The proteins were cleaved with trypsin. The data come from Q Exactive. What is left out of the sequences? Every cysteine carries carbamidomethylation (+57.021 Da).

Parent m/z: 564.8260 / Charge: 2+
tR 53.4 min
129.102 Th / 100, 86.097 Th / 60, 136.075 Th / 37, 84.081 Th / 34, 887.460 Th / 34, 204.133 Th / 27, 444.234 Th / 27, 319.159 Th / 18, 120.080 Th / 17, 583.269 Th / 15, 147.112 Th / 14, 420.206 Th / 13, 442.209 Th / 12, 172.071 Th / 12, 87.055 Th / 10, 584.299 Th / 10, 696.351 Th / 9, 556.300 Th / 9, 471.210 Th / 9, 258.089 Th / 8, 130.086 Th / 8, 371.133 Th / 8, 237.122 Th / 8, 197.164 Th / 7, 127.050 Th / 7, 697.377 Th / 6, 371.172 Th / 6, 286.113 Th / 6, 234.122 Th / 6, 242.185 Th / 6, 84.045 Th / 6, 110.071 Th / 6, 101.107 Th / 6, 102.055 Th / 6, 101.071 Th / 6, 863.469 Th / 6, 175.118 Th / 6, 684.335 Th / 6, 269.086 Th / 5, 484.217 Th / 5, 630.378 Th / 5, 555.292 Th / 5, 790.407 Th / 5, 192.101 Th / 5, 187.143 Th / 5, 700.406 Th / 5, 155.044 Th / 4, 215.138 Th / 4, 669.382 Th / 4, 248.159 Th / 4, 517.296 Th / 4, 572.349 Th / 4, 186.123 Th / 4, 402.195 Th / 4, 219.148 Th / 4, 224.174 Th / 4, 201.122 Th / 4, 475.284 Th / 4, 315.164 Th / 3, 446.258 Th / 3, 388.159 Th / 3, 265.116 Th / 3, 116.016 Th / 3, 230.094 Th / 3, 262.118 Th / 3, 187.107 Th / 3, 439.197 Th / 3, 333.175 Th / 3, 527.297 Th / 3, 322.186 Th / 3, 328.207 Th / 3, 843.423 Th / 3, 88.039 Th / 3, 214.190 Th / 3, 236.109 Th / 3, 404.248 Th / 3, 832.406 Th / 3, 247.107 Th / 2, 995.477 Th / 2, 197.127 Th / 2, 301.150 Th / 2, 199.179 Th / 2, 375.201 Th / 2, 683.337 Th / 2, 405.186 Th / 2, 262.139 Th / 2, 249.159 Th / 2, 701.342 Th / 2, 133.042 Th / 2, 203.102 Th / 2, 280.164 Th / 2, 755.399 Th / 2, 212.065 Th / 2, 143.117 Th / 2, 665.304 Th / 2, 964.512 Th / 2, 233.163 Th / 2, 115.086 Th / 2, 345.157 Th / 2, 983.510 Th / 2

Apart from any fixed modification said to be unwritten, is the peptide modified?
Nope.

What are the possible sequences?
KIPCIAIEGK
Estimated probability: 99%

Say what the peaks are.
y1+ 147.112, y2+ 204.133, y3+ 333.175, y4+ 446.258, y5+ 517.296, y6+ 630.378, y7+ 790.407, y8+ 887.460, y8++ 444.234, b2+ 242.185, y1-H2O+ 129.102, y1-NH3+ 130.086, y2-H2O+ 186.123, y2-NH3+ 187.107, y3-H2O+ 315.164, y9-NH3+ 983.510, b2-H2O+ 224.174, a1+ 101.107, a2+ 214.190, int(CIA) 345.157, int(IPC) 371.172, int(PCIA) 442.209, int(PCIAI) 555.292, int(PCIAIE) 684.335, imm(E-H2O) 84.045, imm(K-NH3) 84.081, imm(L/I) 86.097, imm(E) 102.055, imm(C(cam)) 133.042

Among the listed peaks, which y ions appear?
y1, y2, y3, y4, y5, y6, y7 and y8.

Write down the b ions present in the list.
b2.

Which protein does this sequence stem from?
Uncharacterized LOC115571939 (LOC115571939, A0A671WYR0), residues 182 to 191.